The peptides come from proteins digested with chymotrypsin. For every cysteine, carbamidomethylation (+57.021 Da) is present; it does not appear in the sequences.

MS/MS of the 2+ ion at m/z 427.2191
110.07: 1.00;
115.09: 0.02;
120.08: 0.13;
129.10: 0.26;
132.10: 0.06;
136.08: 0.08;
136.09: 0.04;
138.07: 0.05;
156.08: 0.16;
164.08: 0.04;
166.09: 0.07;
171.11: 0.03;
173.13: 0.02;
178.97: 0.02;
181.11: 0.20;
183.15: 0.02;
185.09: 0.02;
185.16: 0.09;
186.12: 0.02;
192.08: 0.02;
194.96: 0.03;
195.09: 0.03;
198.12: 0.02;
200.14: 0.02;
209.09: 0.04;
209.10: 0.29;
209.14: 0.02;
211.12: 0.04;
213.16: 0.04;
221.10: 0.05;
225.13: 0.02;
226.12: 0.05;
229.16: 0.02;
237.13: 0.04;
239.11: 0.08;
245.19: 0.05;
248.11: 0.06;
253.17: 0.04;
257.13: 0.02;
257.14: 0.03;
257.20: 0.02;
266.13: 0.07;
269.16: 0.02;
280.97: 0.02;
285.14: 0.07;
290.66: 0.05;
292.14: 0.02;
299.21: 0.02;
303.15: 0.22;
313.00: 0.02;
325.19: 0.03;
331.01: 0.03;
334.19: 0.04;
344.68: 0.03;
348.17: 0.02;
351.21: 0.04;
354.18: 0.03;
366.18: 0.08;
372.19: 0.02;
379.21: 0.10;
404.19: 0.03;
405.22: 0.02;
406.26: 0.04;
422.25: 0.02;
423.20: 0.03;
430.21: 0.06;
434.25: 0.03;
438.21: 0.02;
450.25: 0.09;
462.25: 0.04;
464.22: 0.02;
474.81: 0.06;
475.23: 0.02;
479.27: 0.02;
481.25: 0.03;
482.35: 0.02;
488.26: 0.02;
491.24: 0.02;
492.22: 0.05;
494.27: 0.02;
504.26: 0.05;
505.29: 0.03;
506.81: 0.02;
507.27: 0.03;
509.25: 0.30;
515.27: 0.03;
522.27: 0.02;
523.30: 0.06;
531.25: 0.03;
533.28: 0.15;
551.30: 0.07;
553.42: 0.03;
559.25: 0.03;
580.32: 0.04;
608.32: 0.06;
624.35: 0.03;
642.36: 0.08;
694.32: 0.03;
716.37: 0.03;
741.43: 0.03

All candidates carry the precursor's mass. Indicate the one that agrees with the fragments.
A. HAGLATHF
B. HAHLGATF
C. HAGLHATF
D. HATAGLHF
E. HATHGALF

Answer: A
b and y ions matched to peaks: 11 for A, 4 for B, 7 for C, 7 for D and 4 for E.

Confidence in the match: 99%
Matched peaks:
Imm-H 110.07
Imm-F 120.08
y1 166.09
internal-GL 171.11
a2 181.11
b2 209.10
internal-TH-CO 211.12
internal-TH-H2O 221.10
internal-TH 239.11
b3-H2O 248.11
b3 266.13
y2-H2O 285.14
y2 303.15
b7^2+ 344.68
a4 351.21
b4 379.21
y3 404.19
a5 422.25
b5 450.25
y4 475.23
a6 523.30
b6-H2O 533.28
b6 551.30
y7 716.37